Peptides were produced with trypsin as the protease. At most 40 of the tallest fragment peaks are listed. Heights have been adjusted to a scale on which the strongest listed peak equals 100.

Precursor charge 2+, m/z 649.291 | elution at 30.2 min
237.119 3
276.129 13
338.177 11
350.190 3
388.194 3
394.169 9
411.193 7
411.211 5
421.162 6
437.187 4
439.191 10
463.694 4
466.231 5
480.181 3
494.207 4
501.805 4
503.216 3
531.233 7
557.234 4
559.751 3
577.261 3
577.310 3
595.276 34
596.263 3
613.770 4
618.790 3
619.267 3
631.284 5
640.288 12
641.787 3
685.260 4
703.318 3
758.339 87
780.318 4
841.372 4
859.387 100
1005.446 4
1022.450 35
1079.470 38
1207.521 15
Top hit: AFGYTYEQYR (99%)
Modifications: none
Elemental formula: C61H80N14O18
Calculated mass: 1296.5775 Da
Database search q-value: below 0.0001
Order not fixed by the main ion series: Y9-R10
Explained peaks:
237.119 3 ?
276.129 13 b3
338.177 11 y2
350.190 3 ?
388.194 3 ?
394.169 9 ?
411.193 7 ?
411.211 5 ?
421.162 6 ?
437.187 4 ?
439.191 10 b4
463.694 4 ?
466.231 5 y3
480.181 3 ?
494.207 4 ?
501.805 4 ?
503.216 3 y7-NH3++
531.233 7 y8-H2O++
557.234 4 ?
559.751 3 ?
577.261 3 y4-H2O
577.310 3 ?
595.276 34 y4
596.263 3 ?
613.770 4 y9++
618.790 3 ?
619.267 3 ?
631.284 5 ?
640.288 12 precursor-H2O++
641.787 3 ?
685.260 4 ?
703.318 3 ?
758.339 87 y5
780.318 4 ?
841.372 4 y6-H2O
859.387 100 y6
1005.446 4 ?
1022.450 35 y7
1079.470 38 y8
1207.521 15 ?